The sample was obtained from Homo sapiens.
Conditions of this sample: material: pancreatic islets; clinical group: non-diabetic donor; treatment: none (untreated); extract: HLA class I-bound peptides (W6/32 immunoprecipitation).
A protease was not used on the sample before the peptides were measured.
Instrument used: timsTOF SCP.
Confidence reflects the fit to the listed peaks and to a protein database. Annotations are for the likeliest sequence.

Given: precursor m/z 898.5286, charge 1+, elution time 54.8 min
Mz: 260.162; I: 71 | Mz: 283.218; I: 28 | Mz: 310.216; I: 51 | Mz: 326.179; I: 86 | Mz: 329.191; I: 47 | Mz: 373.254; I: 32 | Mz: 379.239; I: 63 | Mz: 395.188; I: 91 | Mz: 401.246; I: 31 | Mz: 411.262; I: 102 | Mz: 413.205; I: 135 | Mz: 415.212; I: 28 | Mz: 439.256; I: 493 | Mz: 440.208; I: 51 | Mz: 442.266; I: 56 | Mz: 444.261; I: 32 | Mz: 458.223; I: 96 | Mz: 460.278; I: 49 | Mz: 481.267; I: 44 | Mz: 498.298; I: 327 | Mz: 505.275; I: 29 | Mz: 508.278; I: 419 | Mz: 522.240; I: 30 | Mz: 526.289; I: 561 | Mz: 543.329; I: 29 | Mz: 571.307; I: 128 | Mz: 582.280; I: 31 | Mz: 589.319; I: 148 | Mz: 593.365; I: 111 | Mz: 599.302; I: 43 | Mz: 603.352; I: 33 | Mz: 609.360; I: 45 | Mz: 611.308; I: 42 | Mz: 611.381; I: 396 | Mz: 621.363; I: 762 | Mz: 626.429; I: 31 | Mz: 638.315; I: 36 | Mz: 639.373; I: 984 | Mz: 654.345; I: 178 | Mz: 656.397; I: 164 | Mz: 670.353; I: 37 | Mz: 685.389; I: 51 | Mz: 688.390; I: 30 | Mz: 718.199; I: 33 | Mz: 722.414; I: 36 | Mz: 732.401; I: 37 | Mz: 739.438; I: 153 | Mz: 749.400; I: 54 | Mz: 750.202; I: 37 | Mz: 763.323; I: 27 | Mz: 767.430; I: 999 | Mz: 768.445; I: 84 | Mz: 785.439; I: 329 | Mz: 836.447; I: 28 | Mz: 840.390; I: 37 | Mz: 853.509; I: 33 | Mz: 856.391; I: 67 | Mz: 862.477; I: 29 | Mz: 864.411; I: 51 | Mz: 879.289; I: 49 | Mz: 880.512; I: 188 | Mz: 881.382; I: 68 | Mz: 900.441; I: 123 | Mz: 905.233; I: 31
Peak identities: {"y2 +QI": 260.16, "y4 +SI": 460.28, "y5 +E": 589.32, "y6 +V": 688.39, "y7 +P": 785.44, "b3 +LPV": 310.22, "b4 +E": 439.26, "b5 +S": 526.29, "b6 +I": 639.37, "b7 +Q": 767.43, "y4-H2O": 442.27, "y5-H2O": 571.31, "b5-H2O": 508.28, "b6-H2O": 621.36, "a4": 411.26, "a5": 498.30, "a6": 611.38, "a7": 739.44, "parent-H2O": 880.51, "internal PVES": 413.21, "internal ESIQ": 458.22, "internal PVESIQ": 654.35, "b7 isotope": 768.45}
Peptide call: LPVESIQI - 98%
PTMs: none; Calculated mass: 897.5171 Da; Precursor mass error: +4.7 ppm; Explained intensity: 77%; Cleavages seen: 7 of 7; Protein match: Vacuolar protein-sorting-associated protein 25 (VPS25, Q9BRG1); Protein positions: 69-76; Order not fixed by the main ion series: none